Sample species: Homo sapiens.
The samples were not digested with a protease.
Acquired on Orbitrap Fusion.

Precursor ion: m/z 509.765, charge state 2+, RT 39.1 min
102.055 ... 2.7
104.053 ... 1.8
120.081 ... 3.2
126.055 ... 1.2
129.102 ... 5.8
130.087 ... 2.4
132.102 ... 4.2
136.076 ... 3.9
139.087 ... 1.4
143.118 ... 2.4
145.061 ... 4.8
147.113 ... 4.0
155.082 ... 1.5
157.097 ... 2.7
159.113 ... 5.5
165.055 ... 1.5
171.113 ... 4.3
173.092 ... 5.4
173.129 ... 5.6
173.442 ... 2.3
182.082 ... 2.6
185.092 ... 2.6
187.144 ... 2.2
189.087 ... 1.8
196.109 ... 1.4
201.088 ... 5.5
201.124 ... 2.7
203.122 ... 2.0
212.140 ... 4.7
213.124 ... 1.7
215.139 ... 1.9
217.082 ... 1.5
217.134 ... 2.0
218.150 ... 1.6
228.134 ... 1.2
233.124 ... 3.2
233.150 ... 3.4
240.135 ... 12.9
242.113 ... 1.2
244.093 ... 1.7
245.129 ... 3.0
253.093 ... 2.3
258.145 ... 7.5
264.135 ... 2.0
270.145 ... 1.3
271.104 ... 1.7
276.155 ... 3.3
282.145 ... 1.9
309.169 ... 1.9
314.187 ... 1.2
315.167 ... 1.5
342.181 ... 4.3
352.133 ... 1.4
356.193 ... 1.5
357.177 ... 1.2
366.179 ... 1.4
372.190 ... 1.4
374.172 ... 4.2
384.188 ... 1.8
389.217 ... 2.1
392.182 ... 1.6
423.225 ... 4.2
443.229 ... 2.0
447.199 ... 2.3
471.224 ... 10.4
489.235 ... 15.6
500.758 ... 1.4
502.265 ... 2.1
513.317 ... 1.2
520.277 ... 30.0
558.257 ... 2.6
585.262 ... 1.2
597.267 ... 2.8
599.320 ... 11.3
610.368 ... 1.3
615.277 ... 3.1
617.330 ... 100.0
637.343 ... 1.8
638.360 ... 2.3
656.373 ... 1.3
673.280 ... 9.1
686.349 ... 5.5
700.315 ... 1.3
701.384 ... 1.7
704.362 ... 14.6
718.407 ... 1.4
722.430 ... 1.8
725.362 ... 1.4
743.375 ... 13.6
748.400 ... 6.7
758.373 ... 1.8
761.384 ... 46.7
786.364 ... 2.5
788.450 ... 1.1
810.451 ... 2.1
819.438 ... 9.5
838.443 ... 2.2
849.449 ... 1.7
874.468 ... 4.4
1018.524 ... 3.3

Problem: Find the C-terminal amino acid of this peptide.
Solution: Lysine, i.e. K.

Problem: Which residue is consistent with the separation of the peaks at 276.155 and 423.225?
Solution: gap=147.070; residue=phenylalanine (F); residue mass=147.068

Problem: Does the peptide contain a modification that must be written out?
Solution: None.

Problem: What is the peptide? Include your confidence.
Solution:
1. GSLGSPPFEK	99%

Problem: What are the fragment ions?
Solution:
| m/z | ion |
|---|---|
| 617.330 | y5+ |
| 761.384 | y7+ |
| 520.277 | y4+ |
| 704.362 | y6+ |
| 743.375 | b8+ |
| 240.135 | b3-H2O+ |
| 599.320 | y5-H2O+ |
| 471.224 | int. PPFE |
| 258.145 | b3+ |
| 129.102 | y1-H2O+ |
| 173.129 | int. SL-CO |
| 686.349 | y6-H2O+ |
| 145.061 | b2+ |
| 874.468 | y8+ |
| 171.113 | int. LG |
| 342.181 | int. PPF |
| 374.172 | int. PFE |
| 423.225 | y3+ |
| 147.113 | y1+ |
| 276.155 | y2+ |
| 1018.524 | parent+ |
| 120.081 | imm F |
| 245.129 | int. PF |
| 201.124 | int. SL |
| 102.055 | imm E |
| 157.097 | int. SP-CO |
| 185.092 | int. SP |
| 130.087 | y1-NH3+ |
| 143.118 | int. LG-CO |
| 502.265 | y4-H2O+ |
| 264.135 | int. SPP-H2O |
| 217.134 | int. PF-CO |
| 282.145 | int. SPP |
| 309.169 | y5++ |
| 384.188 | b5-H2O+ |
| 315.167 | b4+ |
| 372.190 | y7-H2O++ |
| 500.758 | parent-H2O++ |
| 725.362 | b8-H2O+ |
| 242.113 | int. GSP |
Probable second peptide in the scan: AEAPRLAEY, 2+, precursor 510.26. Ions: y1+ 182.082, b2+ 201.088, b6+ 638.360, y6+ 748.400, y7+ 819.438, b8+ 838.443